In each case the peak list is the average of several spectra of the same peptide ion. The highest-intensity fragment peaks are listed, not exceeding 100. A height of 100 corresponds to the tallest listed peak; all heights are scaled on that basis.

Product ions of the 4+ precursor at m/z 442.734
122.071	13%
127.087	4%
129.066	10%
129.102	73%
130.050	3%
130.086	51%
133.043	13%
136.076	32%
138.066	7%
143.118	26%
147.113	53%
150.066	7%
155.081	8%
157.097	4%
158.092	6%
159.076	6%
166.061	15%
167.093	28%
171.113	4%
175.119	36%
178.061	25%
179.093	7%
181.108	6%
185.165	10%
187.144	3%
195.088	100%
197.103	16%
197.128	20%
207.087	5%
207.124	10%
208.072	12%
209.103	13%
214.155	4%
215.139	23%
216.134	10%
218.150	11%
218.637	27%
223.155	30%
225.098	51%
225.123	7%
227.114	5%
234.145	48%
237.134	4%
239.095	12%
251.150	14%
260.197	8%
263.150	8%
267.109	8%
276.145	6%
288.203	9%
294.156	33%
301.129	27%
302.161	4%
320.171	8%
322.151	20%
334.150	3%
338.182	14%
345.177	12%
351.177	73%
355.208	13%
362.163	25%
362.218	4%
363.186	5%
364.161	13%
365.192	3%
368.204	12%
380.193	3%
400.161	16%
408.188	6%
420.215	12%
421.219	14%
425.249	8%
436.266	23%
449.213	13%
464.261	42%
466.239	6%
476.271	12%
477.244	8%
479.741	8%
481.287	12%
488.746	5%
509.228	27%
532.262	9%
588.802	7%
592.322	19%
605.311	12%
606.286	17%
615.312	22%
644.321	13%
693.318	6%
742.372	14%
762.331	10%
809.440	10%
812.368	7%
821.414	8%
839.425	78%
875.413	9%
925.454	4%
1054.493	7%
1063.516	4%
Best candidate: GHVGIQISHPHELESK 99%
Chemical formula: C77H122N24O24
Monoisotopic mass: 1766.9064 Da
Cleavages seen: 14 of 15
Protein match: Acetolactate synthase isozyme 3 large subunit (ilvI, P00893)
Position in protein: 512-527
Protein's organism: Escherichia coli
Order not shown by the fragments: G1-H2
Assigned peaks:
* 129.102 = y1-H2O
* 130.086 = y1-NH3
* 143.118 = int(GI-CO)
* 147.113 = y1
* 157.097 = int(VG)
* 167.093 = a2
* 171.113 = int(GI)
* 195.088 = b2
* 197.103 = int(SH-CO)
* 207.087 = int(SH-H2O)
* 216.134 = y2-H2O
* 225.098 = int(SH)
* 234.145 = y2
* 237.134 = int(HV)
* 267.109 = int(HE)
* 276.145 = b3-H2O
* 294.156 = b3
* 320.171 = int(ISH-H2O)
* 322.151 = int(SHP)
* 338.182 = int(ISH)
* 345.177 = y3-H2O
* 351.177 = b4
* 363.186 = y3
* 364.161 = int(PHE)
* 380.193 = int(HEL)
* 420.215 = y7++
* 436.266 = a5
* 464.261 = b5
* 466.239 = int(QISH)
* 476.271 = y4
* 477.244 = int(PHEL)
* 479.741 = y8-H2O++
* 488.746 = y8++
* 509.228 = int(HELE)
* 532.262 = y9++
* 588.802 = y10++
* 592.322 = b6
* 605.311 = y5
* 606.286 = int(PHELE)
* 644.321 = y11-NH3++
* 693.318 = int(PHELES)
* 742.372 = y6
* 821.414 = y7-H2O
* 839.425 = y7
* 1063.516 = y9

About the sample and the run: The sample is from Escherichia coli. Which fragmentation method? HCD.